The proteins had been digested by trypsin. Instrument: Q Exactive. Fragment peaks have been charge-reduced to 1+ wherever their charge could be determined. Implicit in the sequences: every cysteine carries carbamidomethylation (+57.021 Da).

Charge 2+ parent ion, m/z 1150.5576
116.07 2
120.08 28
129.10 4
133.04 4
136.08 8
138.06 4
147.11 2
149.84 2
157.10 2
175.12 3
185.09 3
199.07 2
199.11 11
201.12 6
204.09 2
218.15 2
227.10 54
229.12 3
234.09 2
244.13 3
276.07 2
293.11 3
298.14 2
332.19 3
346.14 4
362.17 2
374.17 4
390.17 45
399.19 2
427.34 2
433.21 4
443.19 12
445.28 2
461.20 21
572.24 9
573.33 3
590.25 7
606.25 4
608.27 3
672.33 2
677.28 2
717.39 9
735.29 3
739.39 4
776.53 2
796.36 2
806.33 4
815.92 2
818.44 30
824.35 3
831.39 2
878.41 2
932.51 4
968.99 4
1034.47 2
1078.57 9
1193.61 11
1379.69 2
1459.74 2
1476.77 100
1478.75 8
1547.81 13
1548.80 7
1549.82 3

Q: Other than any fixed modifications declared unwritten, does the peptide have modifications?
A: None.

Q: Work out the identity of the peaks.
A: 120.08 is Imm-F; 129.10 is y1-H2O; 136.08 is Imm-Y; 147.11 is y1; 157.10 is internal-PS-CO; 185.09 is internal-PS; 199.07 is b2-H2O; 199.11 is internal-PE-CO; 201.12 is y2-NH3; 218.15 is y2; 227.10 is internal-PE; 293.11 is internal-EY; 332.19 is y3; 346.14 is b3-H2O; 362.17 is internal-VDF; 374.17 is internal-FPE; 390.17 is internal-PEY; 399.19 is internal-PSVD; 433.21 is a4; 443.19 is b4-H2O; 445.28 is y4; 461.20 is b4; 572.24 is b5-H2O; 573.33 is y5; 590.25 is b5; 717.39 is y7; 735.29 is b6-H2O; 806.33 is b7-H2O; 818.44 is y8; 824.35 is b7; 968.99 is y18++; 1078.57 is y10; 1193.61 is y11; 1379.69 is y13; 1459.74 is y14-NH3; 1476.77 is y14; 1547.81 is y15

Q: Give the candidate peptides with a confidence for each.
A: ESFPEYAPSVDFITGSQLNAK (secure, 99%)

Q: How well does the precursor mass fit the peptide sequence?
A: The calculated m/z comes out at 1150.5577, for an error of -0.1 ppm.

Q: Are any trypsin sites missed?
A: Missed cleavages: none.

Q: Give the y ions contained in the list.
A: y1, y2, y3, y4, y5, y7, y8, y10, y11, y13, y14, y15 and y18.